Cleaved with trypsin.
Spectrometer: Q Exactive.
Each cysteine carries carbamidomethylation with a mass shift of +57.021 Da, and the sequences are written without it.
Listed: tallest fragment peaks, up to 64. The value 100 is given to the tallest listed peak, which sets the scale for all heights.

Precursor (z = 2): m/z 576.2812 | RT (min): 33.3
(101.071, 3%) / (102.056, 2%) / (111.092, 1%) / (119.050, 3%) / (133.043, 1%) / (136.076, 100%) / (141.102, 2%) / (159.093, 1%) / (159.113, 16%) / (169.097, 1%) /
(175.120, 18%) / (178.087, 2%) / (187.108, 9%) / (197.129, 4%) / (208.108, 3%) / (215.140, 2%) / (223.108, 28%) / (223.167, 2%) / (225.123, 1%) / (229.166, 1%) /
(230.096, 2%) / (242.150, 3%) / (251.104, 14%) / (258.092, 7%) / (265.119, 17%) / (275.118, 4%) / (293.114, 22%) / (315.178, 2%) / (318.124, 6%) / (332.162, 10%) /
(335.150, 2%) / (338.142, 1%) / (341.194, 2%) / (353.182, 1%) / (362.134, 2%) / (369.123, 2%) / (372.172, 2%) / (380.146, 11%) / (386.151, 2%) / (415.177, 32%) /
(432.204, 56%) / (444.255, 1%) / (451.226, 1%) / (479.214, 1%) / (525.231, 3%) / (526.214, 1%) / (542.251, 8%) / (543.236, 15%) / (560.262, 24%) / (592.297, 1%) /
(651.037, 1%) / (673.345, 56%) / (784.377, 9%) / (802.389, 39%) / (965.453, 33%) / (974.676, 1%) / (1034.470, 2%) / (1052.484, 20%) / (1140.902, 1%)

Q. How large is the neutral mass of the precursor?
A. 1150.548 Da, i.e. (m/z − 1.00728) × 2.

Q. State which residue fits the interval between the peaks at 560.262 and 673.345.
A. The residue mass of leucine or isoleucine (L/I) is 113.084, which matches the gap of 113.083.

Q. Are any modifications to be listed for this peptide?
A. Modifications to report: none.

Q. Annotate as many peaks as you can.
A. Y immonium at 136.076; y5 at 673.345; y3 at 432.204; y6 at 802.389; y7 at 965.453; y3-NH3 at 415.177; internal SY-CO at 223.108; y4 at 560.262; internal YE at 293.114; y8 at 1052.484; y1 at 175.120; internal YE-CO at 265.119; a2 at 159.113; y4-NH3 at 543.236; internal SY at 251.104; internal SYE at 380.146; b3-H2O at 332.162; y6-H2O at 784.377; b2 at 187.108; y4-H2O at 542.251; internal PC at 258.092; y2-NH3 at 318.124; Q immonium at 101.071; internal IQ at 242.150; y8-H2O at 1034.470; E immonium at 102.056; internal QPC at 386.151; y2 at 335.150; internal SYE-H2O at 362.134; internal PC-CO at 230.096; C(cam) immonium at 133.043; b2-H2O at 169.097; b4 at 479.214; b5 at 592.297

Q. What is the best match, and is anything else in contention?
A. VSYEIQPCR (confidence 99%)

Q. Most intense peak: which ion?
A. m/z 136.076 is Y immonium: the immonium ion of tyrosine.

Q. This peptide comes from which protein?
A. DNA-directed RNA polymerase subunit alpha (rpoA, A0AA87THD9, Treponema medium), residues 193 to 201.

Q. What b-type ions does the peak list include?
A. b2, b4 and b5.